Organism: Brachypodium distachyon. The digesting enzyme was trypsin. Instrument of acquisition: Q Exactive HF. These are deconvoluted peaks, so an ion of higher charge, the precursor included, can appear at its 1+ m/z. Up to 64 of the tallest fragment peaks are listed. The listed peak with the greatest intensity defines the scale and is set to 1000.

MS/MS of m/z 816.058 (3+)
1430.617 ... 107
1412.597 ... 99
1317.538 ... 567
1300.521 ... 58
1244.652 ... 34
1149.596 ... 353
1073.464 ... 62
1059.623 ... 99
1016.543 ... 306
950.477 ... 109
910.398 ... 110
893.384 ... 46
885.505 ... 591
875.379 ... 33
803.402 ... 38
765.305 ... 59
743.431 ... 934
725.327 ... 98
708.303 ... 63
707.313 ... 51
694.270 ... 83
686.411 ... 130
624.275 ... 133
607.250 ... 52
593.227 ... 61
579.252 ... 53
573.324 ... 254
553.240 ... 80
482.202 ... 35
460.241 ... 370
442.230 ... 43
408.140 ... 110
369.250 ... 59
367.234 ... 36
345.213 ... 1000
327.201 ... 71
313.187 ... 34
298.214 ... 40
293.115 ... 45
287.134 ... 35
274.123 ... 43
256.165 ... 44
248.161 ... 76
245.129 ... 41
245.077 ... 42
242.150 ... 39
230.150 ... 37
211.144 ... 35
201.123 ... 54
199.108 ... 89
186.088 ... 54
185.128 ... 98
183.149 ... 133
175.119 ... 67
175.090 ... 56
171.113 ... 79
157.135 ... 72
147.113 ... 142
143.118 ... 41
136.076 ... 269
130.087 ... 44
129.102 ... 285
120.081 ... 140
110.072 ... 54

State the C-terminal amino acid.
K, that is, lysine.

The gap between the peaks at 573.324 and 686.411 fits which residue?
Here the gap is 113.087, a match for leucine or isoleucine (L/I) with its residue mass of 113.084.

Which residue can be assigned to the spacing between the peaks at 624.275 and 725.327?
The gap amounts to 101.052; the matching residue is threonine (T) at residue mass 101.048.

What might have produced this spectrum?
FGYNAATGQYEDLMAAGIIDPTK (very strong)

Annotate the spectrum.
147.113 y1; 248.161 y2; 345.213 y3; 460.241 y4; 573.324 y5; 686.411 y6; 743.431 y7; 885.505 y9; 1016.543 y10; 1244.652 y12; 482.202 b4; 553.240 b5; 624.275 b6; 725.327 b7; 910.398 b9; 1073.464 b10; 1317.538 b12; 1430.617 b13; 129.102 y1-H2O; 130.087 y1-NH3; 230.150 y2-H2O; 327.201 y3-H2O; 442.230 y4-H2O; 607.250 b6-NH3; 707.313 b7-H2O; 708.303 b7-NH3; 893.384 b9-NH3; 1300.521 b12-NH3; 1412.597 b13-H2O; 143.118 GI-CO internal; 171.113 GI internal; 186.088 NA internal; 199.108 PT internal; 242.150 AGI internal; 245.077 ED internal; 274.123 MAA internal; 287.134 TGQ internal; 293.115 YE internal; 313.187 AAGI internal; 408.140 YED internal; 120.081 immonium F; 136.076 immonium Y

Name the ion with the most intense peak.
Ion: y3. m/z: 345.213. Corresponds to the last 3 residues (PTK), charge 1+.

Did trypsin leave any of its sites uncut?
No, none.

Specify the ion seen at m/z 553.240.
That's b5 at m/z 553.240, in other words the first 5 residues (FGYNA), charge 1+.